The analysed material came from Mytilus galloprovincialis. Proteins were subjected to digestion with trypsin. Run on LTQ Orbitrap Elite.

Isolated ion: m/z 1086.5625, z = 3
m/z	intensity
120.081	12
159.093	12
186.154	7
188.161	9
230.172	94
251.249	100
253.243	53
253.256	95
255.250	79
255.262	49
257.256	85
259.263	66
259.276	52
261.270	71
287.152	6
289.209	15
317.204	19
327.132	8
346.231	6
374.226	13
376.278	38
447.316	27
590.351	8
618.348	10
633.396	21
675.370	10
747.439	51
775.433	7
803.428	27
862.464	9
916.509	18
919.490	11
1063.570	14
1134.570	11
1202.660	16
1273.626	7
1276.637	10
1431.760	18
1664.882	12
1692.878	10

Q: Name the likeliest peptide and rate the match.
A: [TMT6plex]-SGPFGQIFRPDNFVFGQSGAGN[Deamidated]NWAK[TMT6plex]
Confidence in the match: confident

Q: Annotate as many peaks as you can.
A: 376.278 y1 | 447.316 y2 | 633.396 y3 | 747.439 y4 | 862.464 y5 | 919.490 y6 | 1134.570 y9 | 317.204 b1 | 374.226 b2 | 618.348 b4 | 675.370 b5 | 803.428 b6 | 916.509 b7 | 1431.760 b11 | 1692.878 b13 | 1202.660 b9-NH3 | 289.209 a1 | 346.231 a2 | 590.351 a4 | 775.433 a6 | 1664.882 a13 | 327.132 int. PDN | 120.081 Imm-F | 159.093 Imm-W | 230.172 tag ion

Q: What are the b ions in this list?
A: b1, b2, b4, b5, b6, b7, b11 and b13.

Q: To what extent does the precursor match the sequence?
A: Calculated m/z 1086.5559 implies an error of +6.0 ppm.